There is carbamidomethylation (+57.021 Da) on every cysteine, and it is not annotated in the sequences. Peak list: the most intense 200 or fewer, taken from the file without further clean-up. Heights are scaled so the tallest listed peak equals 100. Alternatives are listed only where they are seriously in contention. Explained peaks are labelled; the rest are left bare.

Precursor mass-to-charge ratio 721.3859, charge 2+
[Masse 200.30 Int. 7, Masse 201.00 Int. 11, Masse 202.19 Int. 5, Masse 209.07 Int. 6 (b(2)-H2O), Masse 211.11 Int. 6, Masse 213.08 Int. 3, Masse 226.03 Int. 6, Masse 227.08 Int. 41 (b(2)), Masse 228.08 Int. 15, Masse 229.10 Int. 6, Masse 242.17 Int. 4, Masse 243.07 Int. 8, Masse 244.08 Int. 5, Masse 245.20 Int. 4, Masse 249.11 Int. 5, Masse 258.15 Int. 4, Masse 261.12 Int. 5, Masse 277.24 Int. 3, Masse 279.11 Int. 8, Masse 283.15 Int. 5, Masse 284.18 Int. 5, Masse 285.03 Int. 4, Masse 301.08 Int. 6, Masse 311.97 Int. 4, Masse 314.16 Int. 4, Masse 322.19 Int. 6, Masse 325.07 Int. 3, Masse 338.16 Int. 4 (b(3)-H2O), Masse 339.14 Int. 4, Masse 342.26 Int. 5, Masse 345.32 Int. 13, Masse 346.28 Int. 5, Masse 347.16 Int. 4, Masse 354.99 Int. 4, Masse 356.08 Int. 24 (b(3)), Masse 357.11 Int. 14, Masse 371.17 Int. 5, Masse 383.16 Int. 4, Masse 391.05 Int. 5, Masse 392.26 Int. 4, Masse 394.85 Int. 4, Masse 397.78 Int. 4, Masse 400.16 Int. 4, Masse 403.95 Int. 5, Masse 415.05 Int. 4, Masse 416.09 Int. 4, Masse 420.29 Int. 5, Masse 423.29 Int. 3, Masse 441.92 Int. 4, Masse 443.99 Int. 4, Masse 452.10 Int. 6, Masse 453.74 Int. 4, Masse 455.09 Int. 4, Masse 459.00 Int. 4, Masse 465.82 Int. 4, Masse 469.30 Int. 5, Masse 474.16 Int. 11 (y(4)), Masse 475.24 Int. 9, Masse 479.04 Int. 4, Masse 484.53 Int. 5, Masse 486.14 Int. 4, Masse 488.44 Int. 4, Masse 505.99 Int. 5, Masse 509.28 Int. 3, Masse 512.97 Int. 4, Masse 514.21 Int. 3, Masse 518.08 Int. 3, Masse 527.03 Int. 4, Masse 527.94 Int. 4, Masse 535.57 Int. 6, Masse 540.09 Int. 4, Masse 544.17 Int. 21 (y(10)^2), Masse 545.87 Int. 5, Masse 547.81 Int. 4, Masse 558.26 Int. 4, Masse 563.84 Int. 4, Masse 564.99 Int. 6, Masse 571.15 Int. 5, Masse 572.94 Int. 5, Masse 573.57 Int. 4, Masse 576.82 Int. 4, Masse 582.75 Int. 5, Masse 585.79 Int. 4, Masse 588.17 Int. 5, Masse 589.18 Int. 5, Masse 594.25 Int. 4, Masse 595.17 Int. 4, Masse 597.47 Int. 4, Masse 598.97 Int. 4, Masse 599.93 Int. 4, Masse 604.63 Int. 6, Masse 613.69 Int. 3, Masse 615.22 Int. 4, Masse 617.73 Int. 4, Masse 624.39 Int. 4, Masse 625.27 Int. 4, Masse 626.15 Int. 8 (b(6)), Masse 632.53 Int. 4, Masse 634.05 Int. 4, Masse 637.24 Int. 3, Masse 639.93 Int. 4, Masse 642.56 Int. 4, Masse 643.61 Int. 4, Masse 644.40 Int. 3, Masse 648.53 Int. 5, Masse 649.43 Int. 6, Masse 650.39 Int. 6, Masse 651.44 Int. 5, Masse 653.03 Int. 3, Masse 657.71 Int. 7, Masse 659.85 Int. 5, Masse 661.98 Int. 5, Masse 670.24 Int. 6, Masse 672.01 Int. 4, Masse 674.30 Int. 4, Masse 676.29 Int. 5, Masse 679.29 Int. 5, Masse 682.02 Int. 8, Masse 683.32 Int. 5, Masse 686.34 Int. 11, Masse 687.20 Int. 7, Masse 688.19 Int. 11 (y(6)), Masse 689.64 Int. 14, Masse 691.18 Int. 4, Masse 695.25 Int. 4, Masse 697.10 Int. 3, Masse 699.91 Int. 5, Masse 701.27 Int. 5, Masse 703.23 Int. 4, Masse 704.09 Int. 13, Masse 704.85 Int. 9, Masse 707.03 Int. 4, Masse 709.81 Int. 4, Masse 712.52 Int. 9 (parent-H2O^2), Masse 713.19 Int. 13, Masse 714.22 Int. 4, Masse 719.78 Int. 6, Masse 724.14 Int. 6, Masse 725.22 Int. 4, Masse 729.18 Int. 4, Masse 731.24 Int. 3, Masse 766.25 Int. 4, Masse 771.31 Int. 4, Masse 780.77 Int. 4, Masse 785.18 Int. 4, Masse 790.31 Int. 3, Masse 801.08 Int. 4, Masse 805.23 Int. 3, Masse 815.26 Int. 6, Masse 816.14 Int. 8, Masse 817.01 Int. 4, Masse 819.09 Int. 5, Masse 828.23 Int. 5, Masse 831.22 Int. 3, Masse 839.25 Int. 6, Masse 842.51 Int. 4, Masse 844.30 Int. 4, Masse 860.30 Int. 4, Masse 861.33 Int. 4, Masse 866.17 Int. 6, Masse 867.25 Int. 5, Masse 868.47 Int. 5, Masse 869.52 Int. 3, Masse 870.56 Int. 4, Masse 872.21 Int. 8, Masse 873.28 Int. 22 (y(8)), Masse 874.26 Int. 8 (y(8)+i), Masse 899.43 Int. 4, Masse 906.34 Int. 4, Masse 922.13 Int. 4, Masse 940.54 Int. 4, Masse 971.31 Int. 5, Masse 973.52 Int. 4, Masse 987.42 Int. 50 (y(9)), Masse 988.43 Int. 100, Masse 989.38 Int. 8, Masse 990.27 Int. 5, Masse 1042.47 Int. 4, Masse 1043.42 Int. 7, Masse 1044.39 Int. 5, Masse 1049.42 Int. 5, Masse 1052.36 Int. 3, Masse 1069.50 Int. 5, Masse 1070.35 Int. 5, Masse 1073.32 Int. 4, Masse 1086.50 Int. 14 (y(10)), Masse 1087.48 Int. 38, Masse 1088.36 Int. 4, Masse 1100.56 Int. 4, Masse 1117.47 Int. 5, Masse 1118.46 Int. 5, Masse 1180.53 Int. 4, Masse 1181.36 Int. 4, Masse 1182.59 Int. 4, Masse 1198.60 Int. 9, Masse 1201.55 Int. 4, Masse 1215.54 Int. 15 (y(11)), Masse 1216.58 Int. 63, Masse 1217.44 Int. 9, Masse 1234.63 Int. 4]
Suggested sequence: LIEVNGQN[Deamidated]VEGLR 50% / LIEVN[Deamidated]GQNVEGLR 30% / LIEVNGQ[Deamidated]NVEGLR 15%
From protein: Na(+)/H(+) exchange regulatory cofactor NHE-RF2 (NHERF2, Q15599) | Protein positions: 196-208

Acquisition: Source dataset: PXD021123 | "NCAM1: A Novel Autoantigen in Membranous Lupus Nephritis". Taxonomy: Homo sapiens. Protease: trypsin. Acquisition instrument: Orbitrap Fusion Lumos. Fragments were measured at unit resolution, so match them within 0.5 m/z.